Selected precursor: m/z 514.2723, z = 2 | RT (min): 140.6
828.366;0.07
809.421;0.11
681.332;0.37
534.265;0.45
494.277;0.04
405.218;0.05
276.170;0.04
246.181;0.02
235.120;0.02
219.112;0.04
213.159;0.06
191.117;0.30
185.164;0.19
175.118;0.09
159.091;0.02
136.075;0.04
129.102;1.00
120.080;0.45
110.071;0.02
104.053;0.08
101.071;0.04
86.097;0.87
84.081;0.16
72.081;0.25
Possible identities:
1. AFKFPFRN(deam): possible, 55%
2. anything else: possible, 45%
Observed mass: 1026.530 Da
Assigned peaks:
120.08	imm. F
534.27	y4
681.33	y5
191.12	a2
84.08	imm. K-NH3
809.42	y6
405.22	y6^2
494.28	b4
219.11	b2

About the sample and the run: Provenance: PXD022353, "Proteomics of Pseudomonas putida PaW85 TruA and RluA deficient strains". Origin (species): Pseudomonas putida KT2440. The sample: strain: PaW85 (KT2440 isogenic); material: whole cells; genotype: rluA deletion; medium: M9 glucose + casamino acids; time: mid-log phase. Proteolytic enzyme: trypsin. The instrument in this experiment was LTQ Orbitrap XL.